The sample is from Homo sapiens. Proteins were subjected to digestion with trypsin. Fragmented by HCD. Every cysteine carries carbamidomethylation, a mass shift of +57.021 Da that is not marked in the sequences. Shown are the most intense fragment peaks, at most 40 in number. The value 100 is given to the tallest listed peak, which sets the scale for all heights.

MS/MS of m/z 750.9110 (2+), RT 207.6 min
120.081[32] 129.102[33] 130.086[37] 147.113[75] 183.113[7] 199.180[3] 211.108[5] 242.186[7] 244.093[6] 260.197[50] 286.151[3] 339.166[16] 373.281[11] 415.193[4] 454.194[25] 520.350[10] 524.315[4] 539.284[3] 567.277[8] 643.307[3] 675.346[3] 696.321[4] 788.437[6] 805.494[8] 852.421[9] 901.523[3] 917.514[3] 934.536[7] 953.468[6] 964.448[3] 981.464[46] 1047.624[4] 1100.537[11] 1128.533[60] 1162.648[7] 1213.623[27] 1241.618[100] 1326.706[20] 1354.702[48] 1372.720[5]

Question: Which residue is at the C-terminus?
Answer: Lysine, i.e. K.

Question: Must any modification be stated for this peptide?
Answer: Yes, specifically cyclisation to pyroglutamate on the N-terminus.

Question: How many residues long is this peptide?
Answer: 12 residues long.

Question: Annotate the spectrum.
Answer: [(147.113, "y1"), (260.197, "y2"), (373.281, "y3"), (520.350, "y4"), (805.494, "y6"), (934.536, "y7"), (1047.624, "y8"), (524.315, "y8(2+)"), (1162.648, "y9"), (211.108, "b2"), (339.166, "b3"), (454.194, "b4"), (567.277, "b5"), (696.321, "b6"), (852.421, "b7"), (981.464, "b8"), (1128.533, "b9"), (1241.618, "b10"), (1354.702, "b11"), (129.102, "y1-H2O"), (130.086, "y1-NH3"), (242.186, "y2-H2O"), (917.514, "y7-NH3"), (183.113, "a2"), (539.284, "a5"), (953.468, "a8"), (1100.537, "a9"), (1213.623, "a10"), (1326.706, "a11"), (244.093, "int. QD"), (286.151, "int. ER"), (415.193, "int. ERE"), (120.081, "imm(F)")]

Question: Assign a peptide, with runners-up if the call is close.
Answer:
* (pyro)-QVQDLEREFLIK (firm)

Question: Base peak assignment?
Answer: At m/z 1241.618 the ion is b10, which denotes the first 10 residues (QVQDLEREFL), charge 1+.

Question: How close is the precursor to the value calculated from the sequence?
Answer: Calc. m/z 750.9065, error +6.0 ppm.

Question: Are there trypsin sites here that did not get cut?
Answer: Yes; the enzyme missed 1, after R7.

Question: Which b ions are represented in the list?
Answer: b2, b3, b4, b5, b6, b7, b8, b9, b10 and b11.